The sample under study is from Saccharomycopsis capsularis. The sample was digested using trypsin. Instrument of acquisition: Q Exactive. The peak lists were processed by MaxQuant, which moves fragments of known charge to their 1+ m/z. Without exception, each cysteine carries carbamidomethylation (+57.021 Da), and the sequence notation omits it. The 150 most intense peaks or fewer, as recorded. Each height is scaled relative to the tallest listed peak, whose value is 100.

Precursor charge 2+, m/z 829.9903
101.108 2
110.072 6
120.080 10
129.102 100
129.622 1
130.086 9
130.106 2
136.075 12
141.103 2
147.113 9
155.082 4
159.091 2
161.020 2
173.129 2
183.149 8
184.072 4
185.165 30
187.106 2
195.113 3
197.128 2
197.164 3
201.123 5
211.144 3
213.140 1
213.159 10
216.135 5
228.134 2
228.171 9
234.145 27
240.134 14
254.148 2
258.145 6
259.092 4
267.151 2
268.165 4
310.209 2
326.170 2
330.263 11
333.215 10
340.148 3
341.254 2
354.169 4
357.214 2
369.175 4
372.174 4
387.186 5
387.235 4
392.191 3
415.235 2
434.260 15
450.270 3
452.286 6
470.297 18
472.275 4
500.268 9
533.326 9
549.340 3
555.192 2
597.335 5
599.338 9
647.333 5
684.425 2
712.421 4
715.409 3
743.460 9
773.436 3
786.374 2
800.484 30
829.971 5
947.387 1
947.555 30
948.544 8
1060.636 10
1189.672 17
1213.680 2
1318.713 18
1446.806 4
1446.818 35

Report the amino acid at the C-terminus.
Lysine, i.e. K.

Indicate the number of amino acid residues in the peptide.
It contains 15 residues.

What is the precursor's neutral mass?
It comes to 1657.966 Da, via (m/z − 1.00728) × 2.

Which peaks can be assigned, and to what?
129.10 is y1-H2O | 1446.82 is y13 | 800.48 is y8 | 947.56 is y9 | 185.17 is a2 | 234.15 is y2 | 470.30 is b4 | 1318.71 is y12 | 1189.67 is y11 | 434.26 is y4 | 240.13 is int(KE-H2O) | 1060.64 is y10 | 120.08 is imm F | 333.22 is y3 | 213.16 is b2 | 147.11 is y1 | 533.33 is y5 | 228.17 is int(VK) | 500.27 is int(KEEI) | 599.34 is b5 | 130.09 is y1-NH3 | 743.46 is y7 | 183.15 is int(PI-CO) | 452.29 is b4-H2O | 258.15 is int(KE) | 201.12 is int(VT) | 387.19 is int(KEE) | 216.14 is y2-H2O | 259.09 is int(EE) | 155.08 is int(GP) | 712.42 is b6 | 268.17 is int(GPI) | 369.18 is int(KEE-H2O) | 372.17 is int(EEI) | 211.14 is int(PI) | 773.44 is y14++ | 357.21 is int(VKE) | 415.24 is int(IFGP) | 130.11 is y1-H2O 13C | 684.43 is a6 | 173.13 is int(VT-CO) | 187.11 is int(VS) | 310.21 is int(PIV) | 101.11 is imm K | 341.25 is b3

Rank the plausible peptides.
IVKEEIFGPIVTVSK [99%]

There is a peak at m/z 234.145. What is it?
The ion at m/z 234.145 is y2, corresponding to the last 2 residues (SK), charge 1+.

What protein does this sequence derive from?
Aldehyde dehydrogenase (NAD(P)(+)) (DASC09_052760, A0AAV5QTT3, Saccharomycopsis crataegensis), residues 420 to 434.

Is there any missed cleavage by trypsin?
1 in total, after K3.